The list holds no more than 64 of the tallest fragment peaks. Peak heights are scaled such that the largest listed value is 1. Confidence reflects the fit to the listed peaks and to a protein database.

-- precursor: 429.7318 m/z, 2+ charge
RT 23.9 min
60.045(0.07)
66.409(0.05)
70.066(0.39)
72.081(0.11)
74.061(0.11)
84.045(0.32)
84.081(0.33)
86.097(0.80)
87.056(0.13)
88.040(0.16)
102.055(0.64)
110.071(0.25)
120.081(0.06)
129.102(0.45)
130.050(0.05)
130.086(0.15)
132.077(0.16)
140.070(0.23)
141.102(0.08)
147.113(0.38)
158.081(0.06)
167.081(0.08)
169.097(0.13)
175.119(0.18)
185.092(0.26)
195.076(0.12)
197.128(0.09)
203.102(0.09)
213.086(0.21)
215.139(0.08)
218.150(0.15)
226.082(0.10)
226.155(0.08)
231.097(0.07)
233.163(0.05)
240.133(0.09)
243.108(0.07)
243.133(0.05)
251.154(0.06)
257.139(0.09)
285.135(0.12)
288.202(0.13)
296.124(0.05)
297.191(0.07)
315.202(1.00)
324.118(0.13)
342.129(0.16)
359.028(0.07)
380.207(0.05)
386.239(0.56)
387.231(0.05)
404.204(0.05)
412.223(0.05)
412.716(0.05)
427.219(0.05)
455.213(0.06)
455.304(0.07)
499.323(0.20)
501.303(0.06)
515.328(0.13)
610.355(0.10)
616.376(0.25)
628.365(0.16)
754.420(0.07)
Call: ETELAPAK [confident]
Theoretical neutral mass: 857.4494 Da | Precursor error: -0.5 ppm | Share of listed intensity explained: 64% | Bond coverage: 6 of 7 | Protein: Microtubule-associated protein 4 (Map4, P27546) | Protein positions: 370-377 | Organism: Mus musculus | Measured neutral mass: 857.449 Da
Fragment matches: 70.066 [P immonium]; 74.061 [T immonium]; 84.045 [E-18 immonium]; 84.081 [K-17 immonium]; 86.097 [L/I immonium]; 102.055 [a1]; 129.102 [y1-18]; 130.086 [y1-17]; 141.102 [int. AP-28]; 147.113 [y1]; 169.097 [int. AP]; 203.102 [a2]; 213.086 [b2-18]; 215.139 [int. EL-28]; 218.150 [y2]; 231.097 [b2]; 240.133 [int. APA]; 243.133 [int. EL]; 297.191 [y3-18]; 315.202 [y3]; 342.129 [b3-18]; 386.239 [y4]; 455.213 [b4-18]; 499.323 [y5]; 610.355 [y6-18]; 628.365 [y6]

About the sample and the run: In terms of species, the sample is from Mus musculus. Sample details: material: whole brain; genotype: wild type (Grb2 fl/fl control). The digestion used trypsin. Mass spectrometer: Q Exactive Plus. Fragmentation method: HCD.